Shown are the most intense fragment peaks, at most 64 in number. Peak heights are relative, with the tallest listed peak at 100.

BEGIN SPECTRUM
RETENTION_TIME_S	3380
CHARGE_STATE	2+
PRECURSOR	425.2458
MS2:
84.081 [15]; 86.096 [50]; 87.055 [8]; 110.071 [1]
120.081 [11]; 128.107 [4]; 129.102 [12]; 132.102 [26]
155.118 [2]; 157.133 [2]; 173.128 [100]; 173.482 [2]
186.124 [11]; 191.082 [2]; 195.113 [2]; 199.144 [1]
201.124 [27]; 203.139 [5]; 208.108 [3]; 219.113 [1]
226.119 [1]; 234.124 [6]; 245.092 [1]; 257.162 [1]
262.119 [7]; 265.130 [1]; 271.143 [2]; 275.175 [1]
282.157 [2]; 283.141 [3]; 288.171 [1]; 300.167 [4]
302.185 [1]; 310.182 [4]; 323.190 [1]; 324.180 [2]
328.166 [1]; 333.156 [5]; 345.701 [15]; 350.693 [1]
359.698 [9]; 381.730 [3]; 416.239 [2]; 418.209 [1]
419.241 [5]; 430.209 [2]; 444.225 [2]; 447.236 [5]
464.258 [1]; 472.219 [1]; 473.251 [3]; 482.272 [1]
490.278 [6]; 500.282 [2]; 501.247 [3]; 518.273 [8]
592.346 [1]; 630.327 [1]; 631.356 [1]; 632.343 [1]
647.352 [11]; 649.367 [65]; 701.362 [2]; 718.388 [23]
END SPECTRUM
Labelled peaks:
y1: 132.10
y2: 203.14
y5: 592.35
y6: 649.37
y7++: 381.73
b2: 201.12
b5: 500.28
b6: 647.35
b6++: 324.18
b7: 718.39
b7++: 359.70
y6-NH3: 632.34
b5-H2O: 482.27
b6-NH3: 630.33
b7-NH3: 701.36
b7-H2O++: 350.69
a2: 173.13
p-H2O++: 416.24
int GK: 186.12
int FA: 219.11
int NF-CO: 234.12
int NF: 262.12
int GKN: 300.17
int NFA: 333.16
int GKNF: 447.24
immonium K-NH3: 84.08
immonium L/I: 86.10
immonium N: 87.06
immonium F: 120.08
Best hit: SLGKNFAL, 0.99
Mods: none
Elemental formula: C39H64N10O11
Error: +1.7 ppm
Intensity explained: 80%
Backbone bonds with an ion: 6 of 7
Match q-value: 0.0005
Source protein: DNA excision repair protein ERCC-1 (ERCC1, P07992)
Position in protein: 159-166
Organism: Homo sapiens

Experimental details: The sample derives from Homo sapiens. Note that the peptides were measured with no protease digestion. Instrument: Orbitrap Fusion (fragmentation by HCD).